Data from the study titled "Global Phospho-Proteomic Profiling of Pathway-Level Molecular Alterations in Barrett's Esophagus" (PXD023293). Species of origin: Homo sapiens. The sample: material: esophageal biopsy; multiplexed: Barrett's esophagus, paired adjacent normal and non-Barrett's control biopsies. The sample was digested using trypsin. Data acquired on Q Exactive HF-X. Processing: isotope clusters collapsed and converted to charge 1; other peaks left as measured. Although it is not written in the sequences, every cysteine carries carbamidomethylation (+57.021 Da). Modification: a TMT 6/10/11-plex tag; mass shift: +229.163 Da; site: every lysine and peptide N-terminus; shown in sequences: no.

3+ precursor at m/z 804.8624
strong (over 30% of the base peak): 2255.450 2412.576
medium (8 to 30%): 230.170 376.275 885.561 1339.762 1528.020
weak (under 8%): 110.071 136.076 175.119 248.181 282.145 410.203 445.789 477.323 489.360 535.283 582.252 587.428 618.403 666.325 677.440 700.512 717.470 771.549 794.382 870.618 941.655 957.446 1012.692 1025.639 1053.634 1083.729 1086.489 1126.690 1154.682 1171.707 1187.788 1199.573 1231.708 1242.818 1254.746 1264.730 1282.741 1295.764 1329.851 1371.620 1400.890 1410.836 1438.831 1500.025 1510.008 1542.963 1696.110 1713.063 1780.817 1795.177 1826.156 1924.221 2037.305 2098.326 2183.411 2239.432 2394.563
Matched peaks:
cleaved tag: 230.170
y1: 376.275
y2: 489.360
b1: 587.428
y3: 618.403
b2: 700.512
y4: 717.470
b3: 771.549
b4: 870.618
y6: 885.561
b5: 941.655
b6: 1012.692
b7: 1083.729
y7: 1242.818
y8: 1329.851
y9: 1400.890
a9: 1500.025
b9-H2O: 1510.008
b9: 1528.020
y11: 1542.963
b11: 1696.110
y13: 1713.063
b12: 1795.177
y14: 1826.156
b13: 1924.221
b14: 2037.305
precursor: 2412.576
Candidates, best first:
1. KIAVAAASKPAVEIK [99%]
Modified residues: only the fixed ones
Formula: C100[13C]16H202N22[15N]4O27
Mass error: +0.1 ppm
Bonds covered: 13 of 14
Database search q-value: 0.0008
Protein match: Cellular retinoic acid-binding protein 2 (CRABP2, P29373)
Position in protein: 31-45
Organism: Homo sapiens
Residues whose order the peaks leave open: P10-A11